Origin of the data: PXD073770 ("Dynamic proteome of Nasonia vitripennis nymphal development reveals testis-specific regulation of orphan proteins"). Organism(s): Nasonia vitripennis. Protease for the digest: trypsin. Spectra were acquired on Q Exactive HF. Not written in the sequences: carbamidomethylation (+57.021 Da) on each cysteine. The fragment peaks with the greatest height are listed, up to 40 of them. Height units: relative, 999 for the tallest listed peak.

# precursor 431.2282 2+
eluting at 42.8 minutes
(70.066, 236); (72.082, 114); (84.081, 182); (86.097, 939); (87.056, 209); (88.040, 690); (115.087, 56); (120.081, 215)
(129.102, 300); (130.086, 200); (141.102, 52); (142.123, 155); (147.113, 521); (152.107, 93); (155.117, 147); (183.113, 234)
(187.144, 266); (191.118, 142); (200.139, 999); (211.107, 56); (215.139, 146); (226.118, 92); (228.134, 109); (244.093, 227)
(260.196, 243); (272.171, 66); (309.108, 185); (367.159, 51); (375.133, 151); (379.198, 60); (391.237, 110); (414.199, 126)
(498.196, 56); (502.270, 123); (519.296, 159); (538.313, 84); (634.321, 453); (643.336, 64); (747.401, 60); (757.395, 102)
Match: NLDQMLK
Match confidence: 99%
Modifications: none
Chemical formula: C36H64N10O12S
Calculated mass: 860.4426 Da
Precursor mass error: -0.9 ppm
Bond coverage: 6 of 6
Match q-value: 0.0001
Explained peaks:
* 147.11 = y1
* 260.20 = y2
* 391.24 = y3
* 519.30 = y4
* 634.32 = y5
* 747.40 = y6
* 228.13 = b2
* 129.10 = y1-H2O
* 130.09 = y1-NH3
* 502.27 = y4-NH3
* 211.11 = b2-NH3
* 87.06 = a1
* 200.14 = a2
* 244.09 = internal DQ
* 375.13 = internal DQM
* 84.08 = immonium K-NH3
* 86.10 = immonium L/I
* 88.04 = immonium D